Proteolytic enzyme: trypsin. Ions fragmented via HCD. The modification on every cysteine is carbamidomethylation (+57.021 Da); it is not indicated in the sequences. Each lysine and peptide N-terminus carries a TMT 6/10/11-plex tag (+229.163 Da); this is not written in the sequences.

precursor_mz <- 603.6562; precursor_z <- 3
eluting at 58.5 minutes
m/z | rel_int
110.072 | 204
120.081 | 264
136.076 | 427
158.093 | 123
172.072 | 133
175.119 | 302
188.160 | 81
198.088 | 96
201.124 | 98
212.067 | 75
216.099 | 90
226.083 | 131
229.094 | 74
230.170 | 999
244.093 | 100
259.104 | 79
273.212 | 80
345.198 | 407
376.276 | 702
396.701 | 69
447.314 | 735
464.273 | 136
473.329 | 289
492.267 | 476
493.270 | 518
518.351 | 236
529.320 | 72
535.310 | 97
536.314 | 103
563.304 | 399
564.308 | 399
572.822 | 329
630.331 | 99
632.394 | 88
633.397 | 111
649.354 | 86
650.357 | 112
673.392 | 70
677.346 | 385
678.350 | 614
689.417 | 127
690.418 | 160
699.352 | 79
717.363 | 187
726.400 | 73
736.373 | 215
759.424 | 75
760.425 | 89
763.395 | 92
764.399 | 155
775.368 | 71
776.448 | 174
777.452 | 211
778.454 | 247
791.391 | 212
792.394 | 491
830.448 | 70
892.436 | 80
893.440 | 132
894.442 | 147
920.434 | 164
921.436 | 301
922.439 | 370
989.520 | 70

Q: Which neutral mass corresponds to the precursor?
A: 1807.947 Da, calculated as (m/z − 1.00728) × 3.

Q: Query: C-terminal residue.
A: Residue: lysine (K).

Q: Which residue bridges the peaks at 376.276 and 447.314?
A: The interval measures 71.038 and matches alanine (A), residue mass 71.037.

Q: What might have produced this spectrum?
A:
* DFANNELSGNAAK - 0.99

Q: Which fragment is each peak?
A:
230.17 → whole tag
447.31 → y(2)
376.28 → y(1)
492.27 → b(2)
345.20 → b(1)
563.30 → b(3)
677.35 → b(4)
120.08 → immonium F
518.35 → y(3)
791.39 → b(5)
776.45 → y(6)
920.43 → b(6)
464.27 → a(2)
689.42 → y(5)
535.31 → a(3)
763.40 → a(5)
632.39 → y(4)
649.35 → a(4)
892.44 → a(6)
259.10 → int(SGN)
759.42 → y(6)-NH3

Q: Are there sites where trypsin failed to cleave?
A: There are none.